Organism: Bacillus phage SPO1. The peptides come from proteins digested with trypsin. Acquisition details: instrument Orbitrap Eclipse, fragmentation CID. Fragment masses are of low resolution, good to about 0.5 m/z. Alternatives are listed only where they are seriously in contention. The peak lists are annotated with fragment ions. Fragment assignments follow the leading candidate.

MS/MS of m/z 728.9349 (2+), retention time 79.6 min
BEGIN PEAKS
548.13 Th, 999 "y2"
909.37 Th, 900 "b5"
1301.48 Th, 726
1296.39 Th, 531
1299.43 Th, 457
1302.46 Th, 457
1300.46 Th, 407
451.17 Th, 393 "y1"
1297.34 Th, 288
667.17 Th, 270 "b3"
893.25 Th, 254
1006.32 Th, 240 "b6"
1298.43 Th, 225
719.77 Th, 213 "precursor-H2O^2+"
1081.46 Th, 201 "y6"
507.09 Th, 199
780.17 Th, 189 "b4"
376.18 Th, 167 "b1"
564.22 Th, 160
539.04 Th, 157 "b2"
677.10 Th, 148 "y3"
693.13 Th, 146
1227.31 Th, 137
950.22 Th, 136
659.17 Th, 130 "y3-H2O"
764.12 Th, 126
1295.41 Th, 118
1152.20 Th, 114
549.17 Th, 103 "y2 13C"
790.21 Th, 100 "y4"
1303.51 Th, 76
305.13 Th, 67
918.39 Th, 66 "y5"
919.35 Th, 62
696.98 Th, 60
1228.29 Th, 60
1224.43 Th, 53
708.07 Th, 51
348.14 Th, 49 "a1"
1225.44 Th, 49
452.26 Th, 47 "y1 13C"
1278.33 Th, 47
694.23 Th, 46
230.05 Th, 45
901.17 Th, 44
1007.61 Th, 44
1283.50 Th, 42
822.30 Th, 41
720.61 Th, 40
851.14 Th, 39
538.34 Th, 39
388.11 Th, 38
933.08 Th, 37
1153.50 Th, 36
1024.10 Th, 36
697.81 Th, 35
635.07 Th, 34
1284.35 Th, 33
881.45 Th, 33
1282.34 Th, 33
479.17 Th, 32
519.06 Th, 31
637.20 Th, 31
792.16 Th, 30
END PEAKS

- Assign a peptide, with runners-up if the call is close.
  [TMTpro]-AYQIEPK[TMTpro], 0.99

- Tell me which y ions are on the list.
  y1, y2, y3, y4, y5 and y6.

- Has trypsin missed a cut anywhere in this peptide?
  It has none.